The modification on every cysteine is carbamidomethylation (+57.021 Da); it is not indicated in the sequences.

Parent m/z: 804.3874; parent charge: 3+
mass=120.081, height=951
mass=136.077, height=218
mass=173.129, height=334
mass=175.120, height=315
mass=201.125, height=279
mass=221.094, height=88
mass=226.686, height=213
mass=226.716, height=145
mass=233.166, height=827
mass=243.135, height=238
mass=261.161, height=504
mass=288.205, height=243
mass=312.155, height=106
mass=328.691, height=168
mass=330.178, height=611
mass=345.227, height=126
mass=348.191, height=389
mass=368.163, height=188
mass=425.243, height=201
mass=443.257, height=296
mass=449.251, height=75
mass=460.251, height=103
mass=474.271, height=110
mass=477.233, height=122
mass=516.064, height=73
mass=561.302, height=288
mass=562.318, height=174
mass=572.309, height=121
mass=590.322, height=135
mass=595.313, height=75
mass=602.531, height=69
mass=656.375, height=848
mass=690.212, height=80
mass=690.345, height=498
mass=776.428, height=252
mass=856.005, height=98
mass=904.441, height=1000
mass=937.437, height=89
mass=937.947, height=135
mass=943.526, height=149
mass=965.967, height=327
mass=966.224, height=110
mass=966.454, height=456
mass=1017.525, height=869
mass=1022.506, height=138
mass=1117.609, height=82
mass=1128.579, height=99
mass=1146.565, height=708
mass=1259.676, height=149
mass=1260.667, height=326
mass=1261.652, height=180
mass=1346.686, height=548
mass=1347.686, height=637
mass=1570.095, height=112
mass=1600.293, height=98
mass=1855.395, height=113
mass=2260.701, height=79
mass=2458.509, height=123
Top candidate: YGFLGGSQYSGSLESSIPVDVAR with a sodium ion in place of a proton (+21.982 Da) (unlocalised)
Assignment confidence: tentative, 40%
Measured neutral mass: 2410.140 Da
Annotation:
ion	m/z
imm F	120.08
imm Y	136.08
y1+	175.12
b2+	221.09
PVD internal	312.16
y6++	328.69
y3+	345.23
b3+	368.16
IPVD internal	425.24
y4+	460.25
y11-H2O++	595.31
y6+	656.38
y9+	943.53
y19++	965.97
y20++	1022.51

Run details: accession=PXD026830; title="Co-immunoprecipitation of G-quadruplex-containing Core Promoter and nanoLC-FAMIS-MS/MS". The sample was prepared from Homo sapiens. Recorded for this sample: strain: HEK293T; material: nuclear extract; extract: pull-down with biotinylated G4-containing core promoter DNA; treatment: vehicle (DMSO). Digestion protease: trypsin. Instrument: Orbitrap Exploris 480, HCD.